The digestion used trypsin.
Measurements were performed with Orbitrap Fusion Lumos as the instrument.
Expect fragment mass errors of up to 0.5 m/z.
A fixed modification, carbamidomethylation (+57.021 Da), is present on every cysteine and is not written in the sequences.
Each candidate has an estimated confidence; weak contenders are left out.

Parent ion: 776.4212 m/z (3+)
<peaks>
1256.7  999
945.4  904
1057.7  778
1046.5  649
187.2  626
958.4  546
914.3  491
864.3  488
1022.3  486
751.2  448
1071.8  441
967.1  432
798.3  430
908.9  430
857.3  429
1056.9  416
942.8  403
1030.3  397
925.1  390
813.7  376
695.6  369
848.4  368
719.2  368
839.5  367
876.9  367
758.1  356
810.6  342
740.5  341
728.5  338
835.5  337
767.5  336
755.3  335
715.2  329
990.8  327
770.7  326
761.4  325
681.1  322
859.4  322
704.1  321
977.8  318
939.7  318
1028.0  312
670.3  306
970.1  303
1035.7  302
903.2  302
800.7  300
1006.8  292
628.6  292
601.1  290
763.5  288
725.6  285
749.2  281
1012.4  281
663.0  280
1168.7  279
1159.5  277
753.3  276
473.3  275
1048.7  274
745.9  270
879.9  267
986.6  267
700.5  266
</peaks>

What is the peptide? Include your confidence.
TIGTGVVTKTLPITPEEQWKE
Probability correct: 99%
Alternative assignments: none

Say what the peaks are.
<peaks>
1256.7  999 y10
945.4  904 y7
1057.7  778 ?
1046.5  649 y8
187.2  626 a2
958.4  546 ?
914.3  491 ?
864.3  488 ?
1022.3  486 ?
751.2  448 ?
1071.8  441 b11
967.1  432 ?
798.3  430 ?
908.9  430 ?
857.3  429 b9
1056.9  416 y19^2+
942.8  403 ?
1030.3  397 ?
925.1  390 ?
813.7  376 ?
695.6  369 ?
848.4  368 y6
719.2  368 y5
839.5  367 ?
876.9  367 ?
758.1  356 ?
810.6  342 ?
740.5  341 b15^2+
728.5  338 ?
835.5  337 ?
767.5  336 ?
755.3  335 ?
715.2  329 ?
990.8  327 ?
770.7  326 parent-18^3+
761.4  325 ?
681.1  322 ?
859.4  322 ?
704.1  321 ?
977.8  318 ?
939.7  318 ?
1028.0  312 ?
670.3  306 ?
970.1  303 ?
1035.7  302 ?
903.2  302 ?
800.7  300 ?
1006.8  292 ?
628.6  292 y10^2+ or b7
601.1  290 ?
763.5  288 ?
725.6  285 ?
749.2  281 ?
1012.4  281 ?
663.0  280 ?
1168.7  279 b12
1159.5  277 y9
753.3  276 ?
473.3  275 y7^2+
1048.7  274 ?
745.9  270 ?
879.9  267 ?
986.6  267 ?
700.5  266 ?
</peaks>

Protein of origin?
Elongation factor Tu (TUFM, A0ABM5GSM8), residues 438 to 458.

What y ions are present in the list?
y5, y6, y7, y8, y9, y10 and y19.